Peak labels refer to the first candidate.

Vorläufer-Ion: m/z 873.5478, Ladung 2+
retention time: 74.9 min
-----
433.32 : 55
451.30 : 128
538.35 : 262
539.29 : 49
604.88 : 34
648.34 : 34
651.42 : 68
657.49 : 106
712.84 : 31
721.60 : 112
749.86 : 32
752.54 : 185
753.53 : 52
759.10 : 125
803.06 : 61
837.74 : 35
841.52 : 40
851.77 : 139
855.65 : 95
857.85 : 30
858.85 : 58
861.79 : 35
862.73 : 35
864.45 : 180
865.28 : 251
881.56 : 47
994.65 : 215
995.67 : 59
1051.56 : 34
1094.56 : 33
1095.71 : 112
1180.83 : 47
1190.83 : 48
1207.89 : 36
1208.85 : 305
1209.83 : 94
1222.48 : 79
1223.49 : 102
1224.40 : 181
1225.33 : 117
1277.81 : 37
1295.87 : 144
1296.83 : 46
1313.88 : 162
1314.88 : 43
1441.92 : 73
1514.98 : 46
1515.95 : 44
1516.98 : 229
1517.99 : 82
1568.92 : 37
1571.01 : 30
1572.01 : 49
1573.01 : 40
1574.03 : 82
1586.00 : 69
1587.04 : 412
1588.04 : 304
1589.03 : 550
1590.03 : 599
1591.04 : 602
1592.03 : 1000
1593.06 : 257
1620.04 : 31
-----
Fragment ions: 1208.85 [b5+], 538.35 [y2+], 994.65 [b3+], 752.54 [y4+], 1313.88 [y6+], 1295.87 [b6+], 451.30 [y1+], 1095.71 [b4+], 657.49 [y6++], 1209.83 [b5+ 13C], 651.42 [y3+], 995.67 [b3+ 13C], 753.53 [y4+ 13C], 539.29 [y2+ 13C], 1190.83 [b5-H2O+], 1180.83 [a5+], 881.56 [y5+], 1314.88 [y6+ 13C], 1277.81 [b6-H2O+], 837.74 [a2+], 604.88 [b5++]
ID: [+304.2071]-QK[+304.2071]ETISK[+304.2071]
Confidence in the match: 0.98
PTMs: a TMTpro tag on the N-terminus, a TMTpro tag on K2 and a TMTpro tag on K7
Molecular formula: C59[13C]21H139N13[15N]6O22
Monoisotopic mass: 1745.0869 Da
Precursor error: -3.3 ppm
Bond coverage: 6 of 6
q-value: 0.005
Source protein: Rab11 family-interacting protein 1 (RAB11FIP1, Q6WKZ4)
Organism: Homo sapiens
Order taken from the database: none

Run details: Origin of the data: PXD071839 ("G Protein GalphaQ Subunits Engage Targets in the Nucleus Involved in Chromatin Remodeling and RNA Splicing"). Taxon: Homo sapiens. Sample details: strain: HEK293A; material: cells; extract: streptavidin pulldown of biotinylated proteins; multiplexed conditions: Galphaq(Q209L)-TurboID, Galphaq(wild type)-TurboID, TurboID-CaaX control. Cleaved with trypsin. The mass spectrometer used was Orbitrap Fusion, with CID as the fragmentation method. Fragment tolerance: 0.5 m/z.